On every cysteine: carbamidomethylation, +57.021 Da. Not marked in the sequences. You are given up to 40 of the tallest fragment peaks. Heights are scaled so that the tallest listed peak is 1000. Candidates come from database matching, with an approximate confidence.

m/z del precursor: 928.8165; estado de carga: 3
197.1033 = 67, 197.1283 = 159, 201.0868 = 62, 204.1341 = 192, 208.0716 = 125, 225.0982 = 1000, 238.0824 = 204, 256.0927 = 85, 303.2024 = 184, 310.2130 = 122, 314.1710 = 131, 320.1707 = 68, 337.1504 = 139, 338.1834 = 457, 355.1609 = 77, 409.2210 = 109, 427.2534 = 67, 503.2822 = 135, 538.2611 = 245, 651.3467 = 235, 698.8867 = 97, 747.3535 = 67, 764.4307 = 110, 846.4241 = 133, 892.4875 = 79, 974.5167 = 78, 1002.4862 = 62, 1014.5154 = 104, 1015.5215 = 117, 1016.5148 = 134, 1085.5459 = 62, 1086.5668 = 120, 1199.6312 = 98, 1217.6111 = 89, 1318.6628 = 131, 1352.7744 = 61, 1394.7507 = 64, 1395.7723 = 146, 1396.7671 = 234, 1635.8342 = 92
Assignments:
197.1033,a(2)
201.0868,int AE
204.1341,y(2)
225.0982,b(2)
303.2024,y(3)
314.1710,int IAE
320.1707,b(3)-H2O
338.1834,b(3)
409.2210,b(4)
427.2534,int IAEI
503.2822,y(5)
538.2611,b(5)
651.3467,b(6)
747.3535,y(7)
764.4307,b(7)
846.4241,y(8)
892.4875,b(8)
974.5167,y(9)
1002.4862,y(18)-NH3²⁺
1217.6111,y(11)
1318.6628,y(12)
1635.8342,y(15)
Peptide call: SHIAEILQQEGFITGWKVEDAEVGK (confidence 99%)
Mods: none
Formula: C125H194N32O40
Calculated mass: 2783.4130 Da
Error: +5.3 ppm
Intensity explained: 64%
Backbone bonds with an ion: 16 of 24
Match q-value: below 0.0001
Species: Streptomyces peucetius

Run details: Sample origin: Streptomyces peucetius subsp. caesius. The industrial Streptomyces peucetius strain G001 was engineered with aclarubicin and rhodomycin pathway genes and a dnrS deletion to produce N,N-dimethylated anthracyclines. Label-free quantitative proteomics of the engineered strain MAG304, grown in E1 medium and harvested after 2, 3 or 4 days, was used to check whether the P450 DoxA is abundant enough. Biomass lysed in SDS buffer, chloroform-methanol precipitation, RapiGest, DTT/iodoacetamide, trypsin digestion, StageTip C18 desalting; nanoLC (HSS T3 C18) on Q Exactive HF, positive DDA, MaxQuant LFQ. Digestion was done with trypsin. Acquisition details: instrument Q Exactive HF, fragmentation HCD.